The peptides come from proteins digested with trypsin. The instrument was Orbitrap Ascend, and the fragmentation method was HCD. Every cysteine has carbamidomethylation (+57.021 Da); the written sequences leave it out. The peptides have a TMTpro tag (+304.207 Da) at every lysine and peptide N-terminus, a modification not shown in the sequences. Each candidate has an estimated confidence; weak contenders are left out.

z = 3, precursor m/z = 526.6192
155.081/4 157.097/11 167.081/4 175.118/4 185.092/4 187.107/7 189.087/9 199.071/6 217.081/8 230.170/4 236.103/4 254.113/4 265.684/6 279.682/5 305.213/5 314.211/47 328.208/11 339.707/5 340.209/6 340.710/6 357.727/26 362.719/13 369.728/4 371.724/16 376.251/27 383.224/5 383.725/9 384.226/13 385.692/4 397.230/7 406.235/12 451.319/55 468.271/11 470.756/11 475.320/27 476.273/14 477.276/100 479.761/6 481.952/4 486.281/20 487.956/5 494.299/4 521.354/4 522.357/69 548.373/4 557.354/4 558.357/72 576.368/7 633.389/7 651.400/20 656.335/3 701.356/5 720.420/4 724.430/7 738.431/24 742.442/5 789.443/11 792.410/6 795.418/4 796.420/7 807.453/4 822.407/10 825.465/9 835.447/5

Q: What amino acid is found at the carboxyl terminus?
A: K (lysine).

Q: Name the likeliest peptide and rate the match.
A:
1) AVT[Phospho]PSSEAK	99%

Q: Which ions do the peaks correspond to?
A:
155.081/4[unknown] 157.097/11[unknown] 167.081/4[unknown] 175.118/4[unknown] 185.092/4[unknown] 187.107/7[unknown] 189.087/9[unknown] 199.071/6[unknown] 217.081/8[unknown] 230.170/4[unknown] 236.103/4[unknown] 254.113/4[unknown] 265.684/6[unknown] 279.682/5[unknown] 305.213/5[whole tag] 314.211/47[unknown] 328.208/11[unknown] 339.707/5[unknown] 340.209/6[unknown] 340.710/6[unknown] 357.727/26[unknown] 362.719/13[unknown] 369.728/4[unknown] 371.724/16[unknown] 376.251/27[b1] 383.224/5[unknown] 383.725/9[unknown] 384.226/13[unknown] 385.692/4[unknown] 397.230/7[unknown] 406.235/12[unknown] 451.319/55[y1] 468.271/11[unknown] 470.756/11[unknown] 475.320/27[b2] 476.273/14[unknown] 477.276/100[unknown] 479.761/6[unknown] 481.952/4[unknown] 486.281/20[unknown] 487.956/5[unknown] 494.299/4[unknown] 521.354/4[unknown] 522.357/69[y2] 548.373/4[unknown] 557.354/4[unknown] 558.357/72[b3-H3PO4] 576.368/7[unknown] 633.389/7[y3-H2O] 651.400/20[y3] 656.335/3[b3] 701.356/5[unknown] 720.420/4[y4-H2O] 724.430/7[unknown] 738.431/24[y4] 742.442/5[b5-H3PO4] 789.443/11[unknown] 792.410/6[unknown] 795.418/4[unknown] 796.420/7[unknown] 807.453/4[y5-H2O] 822.407/10[b5-H2O] 825.465/9[y5] 835.447/5[unknown]

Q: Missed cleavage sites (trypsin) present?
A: No site was missed.

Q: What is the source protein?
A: Ataxin-2 (ATXN2, Q99700), residues 739 to 747.

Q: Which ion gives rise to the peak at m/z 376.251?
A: For m/z 376.251, the assignment is b1: the first residue (A), charge 1+.